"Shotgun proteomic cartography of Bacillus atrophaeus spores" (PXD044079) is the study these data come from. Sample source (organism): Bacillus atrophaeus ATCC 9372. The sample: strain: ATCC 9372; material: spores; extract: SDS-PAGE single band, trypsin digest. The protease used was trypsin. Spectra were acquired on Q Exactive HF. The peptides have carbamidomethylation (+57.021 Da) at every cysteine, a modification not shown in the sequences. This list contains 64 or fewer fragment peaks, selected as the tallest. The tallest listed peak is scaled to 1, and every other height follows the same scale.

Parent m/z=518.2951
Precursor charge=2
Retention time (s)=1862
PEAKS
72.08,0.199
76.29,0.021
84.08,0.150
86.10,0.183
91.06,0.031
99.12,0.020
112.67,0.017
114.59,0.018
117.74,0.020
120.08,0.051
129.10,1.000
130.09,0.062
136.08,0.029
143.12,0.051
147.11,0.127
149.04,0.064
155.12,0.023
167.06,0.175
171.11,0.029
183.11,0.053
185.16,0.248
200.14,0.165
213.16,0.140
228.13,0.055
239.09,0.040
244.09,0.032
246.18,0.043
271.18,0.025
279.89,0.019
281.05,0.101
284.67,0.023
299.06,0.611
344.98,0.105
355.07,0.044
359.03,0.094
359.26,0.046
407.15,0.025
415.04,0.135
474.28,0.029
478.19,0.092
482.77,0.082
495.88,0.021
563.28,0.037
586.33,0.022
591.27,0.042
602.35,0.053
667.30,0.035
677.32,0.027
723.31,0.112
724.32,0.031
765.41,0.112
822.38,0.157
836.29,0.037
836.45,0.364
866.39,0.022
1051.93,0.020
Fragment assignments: y1+ +K (147.11), y2+ +V (246.18), y3+ +I (359.26), y4+ +D (474.28), y5+ +Q (602.35), y6+ +Y (765.41), y7+ +A (836.45), y8++ +K (482.77), b2+ +AK (200.14), b3+ +A (271.18), b6+ +YQD (677.32), y1-H2O+ (129.10), y1-NH3+ (130.09), b2-NH3+ (183.11), internal-YQD (407.15), internal-AYQD (478.19), imm. V (72.08), imm. K-NH3 (84.08), imm. L/I (86.10), imm. Y (136.08)
Best hit: AKAYQDIVK, very high, 99%
Calculated monoisotopic mass: 1034.5760 Da
Precursor error: -0.4 ppm
Intensity explained: 51%
Cleavages seen: 8 of 8
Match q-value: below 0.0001
Protein's organism: Bacillus atrophaeus
Order taken from the database: none